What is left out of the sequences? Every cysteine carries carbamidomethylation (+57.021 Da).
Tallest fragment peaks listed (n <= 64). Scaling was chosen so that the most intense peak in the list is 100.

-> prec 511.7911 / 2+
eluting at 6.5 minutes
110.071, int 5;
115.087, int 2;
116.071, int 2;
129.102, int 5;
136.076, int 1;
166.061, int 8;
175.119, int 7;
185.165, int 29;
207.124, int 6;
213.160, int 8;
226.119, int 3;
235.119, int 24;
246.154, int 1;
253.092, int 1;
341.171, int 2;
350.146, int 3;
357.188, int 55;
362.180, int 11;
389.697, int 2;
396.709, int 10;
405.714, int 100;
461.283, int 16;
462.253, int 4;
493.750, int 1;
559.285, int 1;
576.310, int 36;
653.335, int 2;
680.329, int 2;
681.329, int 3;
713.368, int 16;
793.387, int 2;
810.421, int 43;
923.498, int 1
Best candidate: VLPHDSKAR
ID confidence: very high
PTMs: none
Formula: C44H75N15O13
Mass error: +0.8 ppm
Bonds covered: 7 of 8
Organism: Homo sapiens
Precursor neutral mass: 1021.568 Da
Fragment assignments: 175.119 y1, 246.154 y2, 461.283 y4, 576.310 y5, 713.368 y6, 357.188 y6²⁺, 810.421 y7, 405.714 y7²⁺, 923.498 y8, 462.253 y8²⁺, 213.160 b2, 559.285 y5-NH3, 793.387 y7-NH3, 396.709 y7-H2O²⁺, 185.165 a2, 207.124 int PH-CO, 235.119 int PH, 253.092 int HD, 350.146 int PHD, 110.071 immonium H

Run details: Sample from Homo sapiens. Sample conditions: material: ejaculated spermatozoa. Proteolytic enzyme: trypsin. Acquired with HCD fragmentation.